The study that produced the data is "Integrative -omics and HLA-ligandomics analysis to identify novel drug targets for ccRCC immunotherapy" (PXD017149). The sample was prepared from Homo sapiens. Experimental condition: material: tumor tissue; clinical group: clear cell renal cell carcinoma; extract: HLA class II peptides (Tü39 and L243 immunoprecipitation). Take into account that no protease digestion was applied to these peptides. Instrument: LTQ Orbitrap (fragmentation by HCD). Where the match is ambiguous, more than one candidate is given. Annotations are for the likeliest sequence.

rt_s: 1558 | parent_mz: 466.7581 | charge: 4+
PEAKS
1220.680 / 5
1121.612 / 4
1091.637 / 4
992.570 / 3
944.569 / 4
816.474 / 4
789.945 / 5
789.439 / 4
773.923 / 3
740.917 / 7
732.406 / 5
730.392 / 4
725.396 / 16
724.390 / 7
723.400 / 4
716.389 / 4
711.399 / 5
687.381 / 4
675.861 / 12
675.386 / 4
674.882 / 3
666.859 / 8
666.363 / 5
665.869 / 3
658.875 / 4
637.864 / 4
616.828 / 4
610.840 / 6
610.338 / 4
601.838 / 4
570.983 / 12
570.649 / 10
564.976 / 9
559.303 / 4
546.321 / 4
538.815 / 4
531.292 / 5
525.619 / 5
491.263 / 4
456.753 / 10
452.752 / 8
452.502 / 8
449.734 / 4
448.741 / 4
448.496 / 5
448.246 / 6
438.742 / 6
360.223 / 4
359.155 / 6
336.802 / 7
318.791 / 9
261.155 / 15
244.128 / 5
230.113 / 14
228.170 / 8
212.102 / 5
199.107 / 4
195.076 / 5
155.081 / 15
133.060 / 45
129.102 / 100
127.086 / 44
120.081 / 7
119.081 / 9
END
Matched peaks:
- y1, 133.060
- y2, 261.155
- y3, 360.223
- y4, 491.263
- y9^2+, 538.815
- y12^2+, 740.917
- y14^3+, 570.649
- y15^4+, 452.502
- b2, 155.081
- b12^2+, 687.381
- y2-NH3, 244.128
- y12-NH3^2+, 732.406
- a2, 127.086
- int(TQE), 359.155
- imm. F, 120.081
- y15^4+ isotope, 452.752
- y14^3+ isotope, 570.983
Top hit: GPTQEFKKRTTVMVKN
Assignment confidence: 0.90
Modified residues: none
Molecular formula: C81H138N24O24S
Calculated mass: 1863.0037 Da
Precursor mass error: -0.2 ppm
Share of listed intensity explained: 36%
Bond coverage: 8 of 15
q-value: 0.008
Taxon: Homo sapiens
Neutral mass: 1863.003 Da